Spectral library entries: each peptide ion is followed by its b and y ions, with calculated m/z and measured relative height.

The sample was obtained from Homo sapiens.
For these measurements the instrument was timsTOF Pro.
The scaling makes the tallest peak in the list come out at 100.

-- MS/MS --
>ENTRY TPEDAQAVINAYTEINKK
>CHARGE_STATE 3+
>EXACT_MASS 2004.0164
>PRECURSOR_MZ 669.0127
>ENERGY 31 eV
m/z intensidade atribuição
328.150 52 b(3)
366.716 56 y(6)++
389.251 53 y(3)
443.177 4 b(4)
448.248 61 y(7)++
502.335 44 y(4)
514.214 33 b(5)
540.788 39 y(9)++
597.330 33 y(10)++
631.377 62 y(5)
642.273 43 b(6)
646.864 33 y(11)++
682.383 46 y(12)++
713.310 32 b(7)
732.425 40 y(6)
746.412 37 y(13)++
781.930 8 y(14)++
812.378 30 b(8)
839.444 24 y(15)++
895.488 52 y(7)
903.965 31 y(16)++
925.463 34 b(9)
966.525 31 y(8)
1039.505 35 b(10)
1080.568 100 y(9)
1110.543 24 b(11)
1193.652 10 y(10)
1273.606 17 b(12)

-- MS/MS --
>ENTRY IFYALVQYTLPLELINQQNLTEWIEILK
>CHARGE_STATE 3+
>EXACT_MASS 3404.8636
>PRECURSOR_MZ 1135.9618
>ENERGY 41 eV
m/z intensidade atribuição
260.197 27 y(2)
373.281 73 y(3)
495.260 53 b(4)
502.324 100 y(4)
608.344 70 b(5)
615.408 34 y(5)
693.885 90 y(11)++
707.413 75 b(6)
757.914 63 y(12)++
801.487 45 y(6)
814.936 33 y(13)++
835.471 42 b(7)
871.478 41 y(14)++
928.020 46 y(15)++
930.529 50 y(7)
998.535 60 b(8)
1031.577 60 y(8)
1097.609 22 y(18)++
1099.582 48 b(9)
1144.661 7 y(9)
1204.675 73 y(20)++
1212.666 38 b(10)
1350.236 69 y(22)++
1386.763 25 y(11)

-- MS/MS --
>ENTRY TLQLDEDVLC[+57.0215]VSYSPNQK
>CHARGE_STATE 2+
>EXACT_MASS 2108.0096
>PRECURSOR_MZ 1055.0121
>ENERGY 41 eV
m/z intensidade atribuição
343.198 48 b(3)
456.282 98 b(4)
486.267 45 y(4)
571.309 43 b(5)
573.299 74 y(5)
700.351 63 b(6)
736.362 64 y(6)
815.378 100 b(7)
823.394 37 y(7)
914.447 48 b(8)
922.463 47 y(8)
1027.531 46 b(9)
1082.494 36 y(9)
1187.561 53 b(10)
1195.578 67 y(10)
1294.646 24 y(11)

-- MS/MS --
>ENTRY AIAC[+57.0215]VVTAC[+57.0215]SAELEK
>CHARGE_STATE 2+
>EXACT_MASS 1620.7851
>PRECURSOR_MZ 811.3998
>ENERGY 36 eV
m/z intensidade atribuição
416.196 91 b(4)
515.265 63 b(5)
614.333 57 b(6)
836.382 9 y(7)
907.419 69 y(8)
1008.467 100 y(9)
1107.535 43 y(10)

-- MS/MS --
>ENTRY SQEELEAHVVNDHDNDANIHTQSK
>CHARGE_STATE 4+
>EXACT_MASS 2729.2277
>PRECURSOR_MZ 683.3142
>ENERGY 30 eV
m/z intensidade atribuição
463.251 52 y(4)
474.183 63 b(4)
600.310 55 y(5)
621.789 100 y(11)++
716.310 24 b(6)
903.922 74 y(16)++
952.406 70 b(17)++
972.451 46 y(17)++

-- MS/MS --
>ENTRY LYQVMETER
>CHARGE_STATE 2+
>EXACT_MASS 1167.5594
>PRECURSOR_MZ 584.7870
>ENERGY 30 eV
m/z intensidade atribuição
277.155 50 b(2)
405.209 34 y(3)
405.213 42 b(3)
534.252 52 y(4)
635.322 40 b(5)
764.361 100 y(6)
764.365 55 b(6)
892.419 82 y(7)

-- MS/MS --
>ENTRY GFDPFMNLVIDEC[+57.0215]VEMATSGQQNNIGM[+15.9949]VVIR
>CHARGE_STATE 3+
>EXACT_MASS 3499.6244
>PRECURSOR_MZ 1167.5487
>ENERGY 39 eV
m/z intensidade atribuição
288.203 55 y(2)
387.271 46 y(3)
486.340 52 y(4)
672.856 100 y(12)++
690.397 29 y(6)
716.372 53 y(13)++
766.896 66 y(14)++
917.524 37 y(8)
922.413 64 b(8)
1021.481 39 b(9)
1240.583 47 y(22)++

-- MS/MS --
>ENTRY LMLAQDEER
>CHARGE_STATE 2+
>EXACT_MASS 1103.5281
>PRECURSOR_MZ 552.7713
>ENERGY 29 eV
m/z intensidade atribuição
245.132 68 b(2)
358.216 100 b(3)
433.204 44 y(3)
548.231 72 y(4)
676.290 67 y(5)
747.327 58 y(6)
801.381 48 b(7)
860.411 92 y(7)
991.451 53 y(8)

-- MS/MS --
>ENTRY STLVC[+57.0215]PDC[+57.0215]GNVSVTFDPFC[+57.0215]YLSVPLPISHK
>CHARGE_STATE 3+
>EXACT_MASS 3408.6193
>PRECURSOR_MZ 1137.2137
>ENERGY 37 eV
m/z intensidade atribuição
401.239 55 b(4)
561.270 47 b(5)
581.341 85 y(5)
707.382 56 y(12)++
773.350 38 b(7)
791.477 63 y(7)
829.442 100 y(14)++
890.546 44 y(8)
977.578 23 y(9)
1060.548 40 y(18)++
1203.513 33 b(11)

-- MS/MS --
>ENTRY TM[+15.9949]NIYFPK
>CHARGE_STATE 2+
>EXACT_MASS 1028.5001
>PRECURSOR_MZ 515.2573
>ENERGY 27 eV
m/z intensidade atribuição
391.234 76 y(3)
476.217 39 b(4)
554.297 35 y(4)
639.281 89 b(5)
667.381 39 y(5)
781.424 100 y(6)
928.460 47 y(7)

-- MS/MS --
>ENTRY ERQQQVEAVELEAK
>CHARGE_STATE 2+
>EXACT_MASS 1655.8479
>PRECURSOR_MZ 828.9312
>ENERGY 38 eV
m/z intensidade atribuição
347.193 92 y(3)
414.210 100 b(3)
460.277 39 y(4)
542.268 57 b(4)
769.395 47 b(6)
898.438 7 b(7)
1068.543 25 b(9)
1243.653 29 y(11)

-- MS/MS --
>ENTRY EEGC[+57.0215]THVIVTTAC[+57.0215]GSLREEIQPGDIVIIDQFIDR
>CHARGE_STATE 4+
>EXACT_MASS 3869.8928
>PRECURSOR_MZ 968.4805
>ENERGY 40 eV
m/z intensidade atribuição
290.146 84 y(2)
403.230 36 y(3)
463.705 79 b(8)++
510.280 51 y(8)++
550.298 44 y(4)
616.356 93 y(10)++
678.357 92 y(5)
714.251 18 b(6)
750.906 77 y(13)++
793.384 13 y(6)
858.390 51 b(16)++
906.468 100 y(7)
936.441 80 b(17)++
1019.552 56 y(8)
1025.472 7 b(9)
1065.483 54 b(19)++
1118.620 32 y(9)
1122.025 70 b(20)++
1186.054 13 b(21)++
1231.704 57 y(10)
1322.674 6 y(23)++
1377.147 41 b(25)++